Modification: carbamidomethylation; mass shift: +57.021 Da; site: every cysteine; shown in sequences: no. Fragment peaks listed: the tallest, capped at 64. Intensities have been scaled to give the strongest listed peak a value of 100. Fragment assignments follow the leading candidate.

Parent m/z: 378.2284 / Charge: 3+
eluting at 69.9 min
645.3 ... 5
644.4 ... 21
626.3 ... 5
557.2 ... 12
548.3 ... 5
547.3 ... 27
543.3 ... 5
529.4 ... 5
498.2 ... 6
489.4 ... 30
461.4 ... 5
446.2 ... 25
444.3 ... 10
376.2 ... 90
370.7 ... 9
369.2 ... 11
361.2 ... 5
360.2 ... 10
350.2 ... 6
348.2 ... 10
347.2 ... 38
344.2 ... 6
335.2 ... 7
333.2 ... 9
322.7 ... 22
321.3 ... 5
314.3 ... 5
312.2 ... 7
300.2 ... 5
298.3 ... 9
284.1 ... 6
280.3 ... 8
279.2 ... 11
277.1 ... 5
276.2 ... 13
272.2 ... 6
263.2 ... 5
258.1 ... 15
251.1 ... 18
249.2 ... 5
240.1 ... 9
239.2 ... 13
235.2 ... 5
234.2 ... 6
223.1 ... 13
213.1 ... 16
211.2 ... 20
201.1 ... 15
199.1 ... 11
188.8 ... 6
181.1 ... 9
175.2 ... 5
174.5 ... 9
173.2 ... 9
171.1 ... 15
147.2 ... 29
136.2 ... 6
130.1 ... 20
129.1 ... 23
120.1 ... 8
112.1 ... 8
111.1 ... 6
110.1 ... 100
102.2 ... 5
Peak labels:
ion	m/z
y1+ +K	147.2
y2+ +E	276.2
y3+ +A	347.2
y4+ +V	446.2
y5+ +T	547.3
y6+ +P	644.4
y6++	322.7
b2+ +(+26.02)-VL	239.2
b3+ +H	376.2
b4+ +L	489.4
b6++ +PT	344.2
y1-H2O+	129.1
y6-H2O+	626.3
a2+	211.2
a4+	461.4
Imm-H	110.1
y5+ 13C	548.3
y6+ 13C	645.3
Peptide: (+26.02)-VLHLPTVAEK 85%
Modifications: an acetaldehyde adduct on the N-terminus
Calculated monoisotopic mass: 1131.6652 Da
Precursor error: -1.6 ppm
Intensity explained: 55%
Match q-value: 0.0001

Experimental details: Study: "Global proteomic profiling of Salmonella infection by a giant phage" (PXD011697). Recorded for this sample: organism: Salmonella enterica serovar Typhimurium; material: cells; medium: M9CA medium with glucose. Enzyme: trypsin. Measurements were performed with Orbitrap Fusion Lumos as the instrument. MS2 resolution: low (0.5 m/z tolerance).